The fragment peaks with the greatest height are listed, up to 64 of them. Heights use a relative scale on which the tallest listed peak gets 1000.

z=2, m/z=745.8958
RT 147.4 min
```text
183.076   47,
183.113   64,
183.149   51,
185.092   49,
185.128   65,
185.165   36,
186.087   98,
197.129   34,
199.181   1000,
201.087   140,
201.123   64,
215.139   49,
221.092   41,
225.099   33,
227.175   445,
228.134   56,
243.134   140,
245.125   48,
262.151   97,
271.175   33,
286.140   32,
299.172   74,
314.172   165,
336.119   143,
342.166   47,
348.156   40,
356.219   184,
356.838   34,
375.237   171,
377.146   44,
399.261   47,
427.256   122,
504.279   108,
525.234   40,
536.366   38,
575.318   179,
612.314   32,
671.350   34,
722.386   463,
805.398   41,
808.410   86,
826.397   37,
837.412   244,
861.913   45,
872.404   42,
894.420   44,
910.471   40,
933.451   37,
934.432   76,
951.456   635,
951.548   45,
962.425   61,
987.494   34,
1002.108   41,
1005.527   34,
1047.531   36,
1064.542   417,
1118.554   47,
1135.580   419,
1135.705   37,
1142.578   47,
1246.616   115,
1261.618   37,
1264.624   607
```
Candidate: LIEALNDFAELSR [secure, 99%]
Modifications: none
Elemental formula: C66H107N17O22
Calculated mass: 1489.7777 Da
Intensity explained: 81%
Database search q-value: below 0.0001
Organism: Chlorobaculum tepidum
Measured neutral mass: 1489.777 Da
What each peak is: internal EA-H2O (183.076), internal LS-H2O (183.113), internal AL (185.128), a2 (199.181), internal EA (201.087), internal LS (201.123), internal IE-CO (215.139), b2 (227.175), internal LN (228.134), internal IE (243.134), y2-NH3 (245.125), y2 (262.151), internal ALN (299.172), internal IEA (314.172), internal FAE (348.156), b3 (356.219), y3 (375.237), internal NDF (377.146), a4 (399.261), b4 (427.256), y4 (504.279), y5 (575.318), y6 (722.386), y7 (837.412), y8-H2O (933.451), y8-NH3 (934.432), y8 (951.456), y9 (1064.542), y10-NH3 (1118.554), y10 (1135.580), y11-H2O (1246.616), y11 (1264.624)

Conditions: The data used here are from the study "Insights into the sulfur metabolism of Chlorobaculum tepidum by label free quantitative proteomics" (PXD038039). The sample originates from Chlorobaculum tepidum TLS. The sample: material: whole cell lysate; time: 20 hours post incubation. The protein sample was treated with trypsin for digestion. Ions fragmented via HCD.